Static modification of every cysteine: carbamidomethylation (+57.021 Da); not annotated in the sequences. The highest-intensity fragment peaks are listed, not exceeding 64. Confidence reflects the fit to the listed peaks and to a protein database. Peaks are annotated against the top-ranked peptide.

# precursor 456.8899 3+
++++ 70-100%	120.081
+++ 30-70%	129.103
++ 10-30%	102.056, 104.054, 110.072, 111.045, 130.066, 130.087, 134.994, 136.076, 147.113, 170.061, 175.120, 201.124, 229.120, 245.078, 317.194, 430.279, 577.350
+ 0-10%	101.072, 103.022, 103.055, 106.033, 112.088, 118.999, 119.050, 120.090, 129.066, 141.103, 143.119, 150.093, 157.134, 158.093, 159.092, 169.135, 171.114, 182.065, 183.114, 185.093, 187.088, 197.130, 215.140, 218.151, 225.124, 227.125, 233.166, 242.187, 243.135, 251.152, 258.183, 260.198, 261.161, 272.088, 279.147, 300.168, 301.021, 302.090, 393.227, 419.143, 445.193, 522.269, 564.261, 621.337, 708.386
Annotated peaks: nothing assigned
Possible sequences: no peptide assigned
Neutral mass: 1367.648 Da

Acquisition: Organisms in this study: Candidatus Kuenenia stuttgartensis and Candidatus Brocadia sapporoensis. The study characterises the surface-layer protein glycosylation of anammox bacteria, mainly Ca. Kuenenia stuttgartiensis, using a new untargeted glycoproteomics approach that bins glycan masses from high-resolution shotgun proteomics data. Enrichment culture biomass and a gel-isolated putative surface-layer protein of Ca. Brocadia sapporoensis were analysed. Experimental condition: material: enrichment culture biomass. Enzyme: trypsin. MS instrument: Q Exactive | fragmentation: HCD.